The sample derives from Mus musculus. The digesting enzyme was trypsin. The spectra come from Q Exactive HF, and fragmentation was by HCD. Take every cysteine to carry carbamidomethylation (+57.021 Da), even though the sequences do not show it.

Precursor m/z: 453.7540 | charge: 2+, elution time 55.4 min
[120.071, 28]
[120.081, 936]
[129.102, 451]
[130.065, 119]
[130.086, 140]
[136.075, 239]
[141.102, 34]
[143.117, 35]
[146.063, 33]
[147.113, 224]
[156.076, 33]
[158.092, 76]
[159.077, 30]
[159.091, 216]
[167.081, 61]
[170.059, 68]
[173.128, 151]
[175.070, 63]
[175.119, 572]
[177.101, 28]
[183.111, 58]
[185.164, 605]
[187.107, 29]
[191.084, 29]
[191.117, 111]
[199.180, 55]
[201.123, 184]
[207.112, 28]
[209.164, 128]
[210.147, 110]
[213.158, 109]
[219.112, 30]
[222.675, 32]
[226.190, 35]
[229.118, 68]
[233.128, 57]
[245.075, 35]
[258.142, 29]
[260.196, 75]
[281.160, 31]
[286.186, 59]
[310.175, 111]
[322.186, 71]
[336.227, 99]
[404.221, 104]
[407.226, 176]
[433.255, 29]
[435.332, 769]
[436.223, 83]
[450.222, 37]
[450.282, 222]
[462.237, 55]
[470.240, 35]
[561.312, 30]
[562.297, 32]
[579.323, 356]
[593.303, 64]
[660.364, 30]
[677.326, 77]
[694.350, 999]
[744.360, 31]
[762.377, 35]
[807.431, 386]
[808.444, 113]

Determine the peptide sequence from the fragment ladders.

Precursor at m/z 453.7540 and 2+, hence neutral mass 905.493 Da.

Reading from the C-terminal end, the y series starts at water plus a proton (19.018):
y1 175.119: +156.101 = R
y2 322.186: +147.067 = F
y3 450.282: +128.096 = K
y4 579.323: +129.041 = E
y5 694.350: +115.027 = D
Subtract the last y ion from the whole peptide (MH+): 212.15 = a gap (could be L/I + V, in either order)

These steps get as far as [212.15]DEKFR, leaving the gaps open.

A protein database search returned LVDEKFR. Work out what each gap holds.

Gap 212.15 -> LV (212.152)
The whole peptide comes to 905.497 Da, against 905.493 measured.

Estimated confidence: fairly confident
Other possibilities: VLDEKFR (doubtful)
Fragment matches, assuming the first: 120.081 is imm(F) | 158.092 is y1-NH3 | 175.119 is y1 | 185.164 is a2 | 213.158 is b2 | 245.075 is internal DE | 258.142 is internal EK | 281.160 is y4-H2O++ | 310.175 is b3-H2O | 322.186 is y2 | 433.255 is y3-NH3 | 450.282 is y3 | 561.312 is y4-H2O | 562.297 is y4-NH3 | 579.323 is y4 | 677.326 is y5-NH3 | 694.350 is y5